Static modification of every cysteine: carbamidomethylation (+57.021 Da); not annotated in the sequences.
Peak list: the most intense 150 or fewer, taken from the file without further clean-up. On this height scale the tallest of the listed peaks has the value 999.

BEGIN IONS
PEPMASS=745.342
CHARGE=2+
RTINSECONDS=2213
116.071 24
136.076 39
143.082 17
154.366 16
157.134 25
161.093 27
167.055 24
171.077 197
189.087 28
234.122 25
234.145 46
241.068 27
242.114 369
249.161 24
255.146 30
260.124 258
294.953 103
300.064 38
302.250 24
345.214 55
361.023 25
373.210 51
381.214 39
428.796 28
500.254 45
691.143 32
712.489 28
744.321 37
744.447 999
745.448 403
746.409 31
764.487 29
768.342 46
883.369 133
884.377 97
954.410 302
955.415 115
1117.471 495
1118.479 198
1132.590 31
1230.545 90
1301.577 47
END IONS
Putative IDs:
* STAIYADEEEFSK	very high
Modifications: none
Molecular formula: C65H96N14O26
Intensity explained: 55%
Identified fragments:
m/z 136.076: Imm-Y
m/z 161.093: a2
m/z 171.077: b2-H2O
m/z 189.087: b2
m/z 234.145: y2
m/z 242.114: b3-H2O
m/z 260.124: b3
m/z 345.214: a4
m/z 373.210: b4
m/z 381.214: y3
m/z 768.342: y6
m/z 883.369: y7
m/z 884.377: y7+i
m/z 954.410: y8
m/z 955.415: y8+i
m/z 1117.471: y9
m/z 1118.479: y9+i
m/z 1230.545: y10

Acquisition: Sample origin: Homo sapiens. Fragmented using HCD.